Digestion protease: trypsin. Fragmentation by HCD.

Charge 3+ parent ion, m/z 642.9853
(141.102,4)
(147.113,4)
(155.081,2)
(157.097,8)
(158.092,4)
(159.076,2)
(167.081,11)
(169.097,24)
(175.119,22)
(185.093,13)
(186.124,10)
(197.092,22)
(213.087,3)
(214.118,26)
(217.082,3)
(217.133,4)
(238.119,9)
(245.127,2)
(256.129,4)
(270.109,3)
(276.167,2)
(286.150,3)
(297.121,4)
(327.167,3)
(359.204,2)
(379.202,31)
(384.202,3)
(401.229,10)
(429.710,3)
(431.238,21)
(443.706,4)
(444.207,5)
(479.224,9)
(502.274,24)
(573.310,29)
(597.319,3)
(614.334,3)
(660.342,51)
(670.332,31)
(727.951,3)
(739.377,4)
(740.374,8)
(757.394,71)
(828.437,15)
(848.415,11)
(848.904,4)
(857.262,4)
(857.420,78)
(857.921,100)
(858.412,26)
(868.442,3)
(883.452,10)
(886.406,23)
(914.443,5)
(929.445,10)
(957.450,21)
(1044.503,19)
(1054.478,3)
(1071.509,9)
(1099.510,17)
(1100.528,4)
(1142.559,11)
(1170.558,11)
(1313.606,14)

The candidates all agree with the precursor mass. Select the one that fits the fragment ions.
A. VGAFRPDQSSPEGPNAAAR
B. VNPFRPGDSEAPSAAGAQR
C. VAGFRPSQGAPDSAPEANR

Option B, VNPFRPGDSEAPSAAGAQR.

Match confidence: 0.99
Fragment annotation: 175.119 is y1 +R; 431.238 is y4 +GAQ; 502.274 is y5 +A; 573.310 is y6 +A; 660.342 is y7 +S; 757.394 is y8 +P; 379.202 is y8++; 828.437 is y9 +A; 1044.503 is y11 +SE; 1313.606 is y14 +PGD; 857.420 is y17++ +PFR; 914.443 is y18++ +N; 214.118 is b2 +VN; 614.334 is b5 +PFR; 883.452 is b8 +PGD; 1099.510 is b10 +SE; 1170.558 is b11 +A; 158.092 is y1-NH3; 286.150 is y2-NH3; 739.377 is y8-H2O; 740.374 is y8-NH3; 848.415 is y17-H2O++; 848.904 is y17-NH3++; 197.092 is b2-NH3; 597.319 is b5-NH3; 186.124 is a2; 1142.559 is a11; 141.102 is internal AP-CO; 155.081 is internal PG; 157.097 is internal PS-CO; 159.076 is internal SA; 167.081 is internal PS-H2O; 169.097 is internal AP; 185.093 is internal PS; 217.082 is internal SE; 217.133 is internal PF-CO; 238.119 is internal APS-H2O; 245.127 is internal PF; 256.129 is internal APS; 270.109 is internal PGD; 327.167 is internal APSA; 401.229 is internal PFR; 670.332 is internal PFRPGD; 857.921 is y17++ iso1